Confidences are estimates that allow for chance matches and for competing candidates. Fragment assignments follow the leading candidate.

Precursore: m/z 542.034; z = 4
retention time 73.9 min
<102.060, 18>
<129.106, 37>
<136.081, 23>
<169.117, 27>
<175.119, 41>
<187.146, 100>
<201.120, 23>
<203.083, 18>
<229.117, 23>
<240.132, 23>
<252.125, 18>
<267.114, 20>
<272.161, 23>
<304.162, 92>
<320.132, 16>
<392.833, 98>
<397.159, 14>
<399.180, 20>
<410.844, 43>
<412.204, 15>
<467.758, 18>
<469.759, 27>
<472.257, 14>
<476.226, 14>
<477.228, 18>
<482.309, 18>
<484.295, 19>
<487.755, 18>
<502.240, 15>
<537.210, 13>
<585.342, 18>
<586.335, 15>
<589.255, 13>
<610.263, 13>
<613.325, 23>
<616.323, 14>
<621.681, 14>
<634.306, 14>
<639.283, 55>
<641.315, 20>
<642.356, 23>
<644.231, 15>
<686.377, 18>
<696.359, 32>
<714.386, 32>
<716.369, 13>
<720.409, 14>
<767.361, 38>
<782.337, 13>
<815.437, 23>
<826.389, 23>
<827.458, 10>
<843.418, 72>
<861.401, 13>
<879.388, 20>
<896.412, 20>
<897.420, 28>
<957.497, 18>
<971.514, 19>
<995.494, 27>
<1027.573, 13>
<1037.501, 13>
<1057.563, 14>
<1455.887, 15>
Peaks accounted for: 175.119: y1+ +R | 304.162: y2+ +E | 639.283: y5+ +YGD | 767.361: y6+ +K | 896.412: y7+ +E | 995.494: y8+ +V | 585.342: b5+ | 714.386: b6+ +E | 827.458: b7+ +L | 1057.563: b9+ +TE | 879.388: y7-NH3+ | 696.359: b6-H2O+ | 187.146: a2+
Assignment: TIVRDELTEIVEKYGDER
Confidence: 0.99
Modified residues: none
Calculated mass: 2164.1012 Da
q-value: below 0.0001
Source protein: DNA gyrase subunit A (gyrA, Q8NUC6)
Position in protein: 473-490
Species: Corynebacterium glutamicum

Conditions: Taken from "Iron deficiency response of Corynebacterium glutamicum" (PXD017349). Sample species: Corynebacterium glutamicum ATCC 13032. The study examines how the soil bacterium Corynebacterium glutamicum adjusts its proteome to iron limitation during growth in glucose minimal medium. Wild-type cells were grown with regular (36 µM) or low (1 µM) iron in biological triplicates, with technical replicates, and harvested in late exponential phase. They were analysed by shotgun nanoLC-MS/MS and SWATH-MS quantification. Sample conditions: strain: ATCC 13032; genotype: wild type; material: cells; medium: glucose minimal medium; time: late exponential phase; treatment: regular iron; dose: 36 µM iron. Digestion: trypsin. Mass spectrometer: TripleTOF 6600.